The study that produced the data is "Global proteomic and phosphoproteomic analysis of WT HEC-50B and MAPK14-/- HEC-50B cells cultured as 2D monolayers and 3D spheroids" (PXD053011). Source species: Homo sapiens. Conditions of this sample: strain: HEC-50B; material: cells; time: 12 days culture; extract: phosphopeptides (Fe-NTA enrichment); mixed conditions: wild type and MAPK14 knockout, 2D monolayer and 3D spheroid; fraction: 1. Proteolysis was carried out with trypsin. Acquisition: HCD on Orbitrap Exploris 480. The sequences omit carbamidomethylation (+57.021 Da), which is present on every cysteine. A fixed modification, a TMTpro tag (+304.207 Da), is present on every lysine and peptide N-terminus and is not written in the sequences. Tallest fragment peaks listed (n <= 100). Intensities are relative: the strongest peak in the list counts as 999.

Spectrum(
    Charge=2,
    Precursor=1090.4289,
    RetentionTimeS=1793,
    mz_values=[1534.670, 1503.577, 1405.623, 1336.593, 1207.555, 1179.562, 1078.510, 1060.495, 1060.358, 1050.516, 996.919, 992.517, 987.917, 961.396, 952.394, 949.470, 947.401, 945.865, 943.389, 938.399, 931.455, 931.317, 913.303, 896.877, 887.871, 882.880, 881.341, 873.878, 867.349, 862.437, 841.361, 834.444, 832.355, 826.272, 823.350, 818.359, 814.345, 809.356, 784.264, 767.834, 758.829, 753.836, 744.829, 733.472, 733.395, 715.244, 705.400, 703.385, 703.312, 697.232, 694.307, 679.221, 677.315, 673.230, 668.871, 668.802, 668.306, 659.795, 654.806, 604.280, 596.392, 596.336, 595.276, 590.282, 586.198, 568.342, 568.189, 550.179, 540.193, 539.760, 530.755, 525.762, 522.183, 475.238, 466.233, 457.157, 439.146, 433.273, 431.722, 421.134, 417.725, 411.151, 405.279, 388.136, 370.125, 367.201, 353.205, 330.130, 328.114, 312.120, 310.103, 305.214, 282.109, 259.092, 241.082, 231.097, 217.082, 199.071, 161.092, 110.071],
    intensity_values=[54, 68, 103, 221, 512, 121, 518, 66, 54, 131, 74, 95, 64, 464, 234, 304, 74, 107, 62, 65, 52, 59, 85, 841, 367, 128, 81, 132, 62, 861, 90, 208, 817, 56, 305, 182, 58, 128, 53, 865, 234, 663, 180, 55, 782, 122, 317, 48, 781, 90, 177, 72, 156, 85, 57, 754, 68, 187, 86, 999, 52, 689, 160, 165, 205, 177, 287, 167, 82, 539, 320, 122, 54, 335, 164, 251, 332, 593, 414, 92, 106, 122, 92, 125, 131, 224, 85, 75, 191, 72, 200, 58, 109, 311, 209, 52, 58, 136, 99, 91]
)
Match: QYHESEEES[+79.9663]EEEEAA [confident, 99%]
Chemical formula: C80[13C]7H128N19[15N]2O42P; Calculated monoisotopic mass: 2178.8439 Da; Share of listed intensity explained: 59%; Bonds covered: 11 of 14; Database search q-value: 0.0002; Source protein: Probable RNA-binding protein EIF1AD (EIF1AD, Q8N9N8); Measured neutral mass: 2178.843 Da; Order not fixed by the main ion series: S9-E11
Fragment assignments:
161.092  y2
433.273  b1
596.336  b2
733.395  b3
862.437  b4
949.470  b5
1078.510  b6
1207.555  b7
604.280  b7²⁺
1336.593  b8
668.802  b8²⁺
881.341  b11²⁺
945.865  b12²⁺
931.455  b5-H2O
1060.495  b6-H2O
595.276  b7-H2O²⁺
659.795  b8-H2O²⁺
1405.623  b9-H3PO4
703.312  b9-H3PO4²⁺
1534.670  b10-H3PO4
767.834  b10-H3PO4²⁺
832.355  b11-H3PO4²⁺
896.877  b12-H3PO4²⁺
961.396  b13-H3PO4²⁺
996.919  b14-H3PO4²⁺
405.279  a1
568.342  a2
705.400  a3
834.444  a4
1050.516  a6
1179.562  a7
199.071  internal ES-H2O
217.082  internal ES
231.097  internal EE-CO
241.082  internal EE-H2O
259.092  internal EE
312.120  internal EEA-H2O
330.130  internal EEA
370.125  internal EEE-H2O
388.136  internal EEE
110.071  imm. H
305.214  whole tag